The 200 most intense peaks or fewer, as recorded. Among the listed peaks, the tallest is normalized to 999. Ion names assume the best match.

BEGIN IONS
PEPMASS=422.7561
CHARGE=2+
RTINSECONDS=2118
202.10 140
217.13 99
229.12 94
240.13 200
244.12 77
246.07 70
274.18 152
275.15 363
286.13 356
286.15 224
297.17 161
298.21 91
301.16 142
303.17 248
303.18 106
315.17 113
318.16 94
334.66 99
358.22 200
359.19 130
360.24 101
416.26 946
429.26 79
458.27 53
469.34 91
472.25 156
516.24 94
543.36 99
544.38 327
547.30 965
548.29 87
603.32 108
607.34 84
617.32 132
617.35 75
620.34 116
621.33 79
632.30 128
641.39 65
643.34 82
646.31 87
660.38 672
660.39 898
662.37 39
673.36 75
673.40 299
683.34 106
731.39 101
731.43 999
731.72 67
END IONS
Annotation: 303.18 y3, 416.26 y4, 547.30 y5, 660.39 y6, 731.43 y7, 298.21 b3, 286.15 y3-NH3, 358.22 LMI internal
Likeliest peptide: LALMIAGR, probability 98%
Calculated mass: 843.5000 Da
Precursor error: -2.8 ppm
Share of listed intensity explained: 43%
Bond coverage: 5 of 7
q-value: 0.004
Source protein: DNA-directed DNA polymerase (CCNA_03867, A0A0H3CCP5)
Residues: 337-344
Taxon: Caulobacter vibrioides

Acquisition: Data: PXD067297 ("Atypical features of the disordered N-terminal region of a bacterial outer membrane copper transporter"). Organism(s): Caulobacter vibrioides NA1000. Conditions of this sample: strain: NA1000; medium: PYE. Digestion protease: trypsin. Instrument used: timsTOF Pro.